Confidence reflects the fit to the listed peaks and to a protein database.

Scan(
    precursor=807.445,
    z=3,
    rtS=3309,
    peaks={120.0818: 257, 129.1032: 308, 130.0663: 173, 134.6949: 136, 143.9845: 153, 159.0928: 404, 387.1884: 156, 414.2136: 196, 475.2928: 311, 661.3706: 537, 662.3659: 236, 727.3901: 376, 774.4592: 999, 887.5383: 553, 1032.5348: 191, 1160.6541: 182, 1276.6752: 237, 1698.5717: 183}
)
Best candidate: ADKGELLFGTIDSWLIWNLTK
Reliability: 90%
PTMs: none
Formula: C114H174N26O32
Share of listed intensity explained: 80%
Observed mass: 2419.313 Da
Ion assignments: 120.0818 [F immonium] | 129.1032 [y1-18] | 159.0928 [W immonium] | 387.1884 [int(GTID)] | 414.2136 [int(IWN)] | 475.2928 [y4] | 661.3706 [y5] | 727.3901 [b7] | 774.4592 [y6] | 887.5383 [y7] | 1032.5348 [b10] | 1160.6541 [y9]

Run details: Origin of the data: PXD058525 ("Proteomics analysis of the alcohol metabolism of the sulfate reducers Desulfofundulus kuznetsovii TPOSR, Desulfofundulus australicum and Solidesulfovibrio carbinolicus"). Experimental condition: material: cells; genotype: wild type; treatment: electron donor: ethanol; dose: 20 mM; medium: sulfate basal medium with cobalt and vitamin B12; time: mid-exponential phase. The digestion used trypsin. Spectra from Orbitrap Exploris 480, fragmentation method HCD.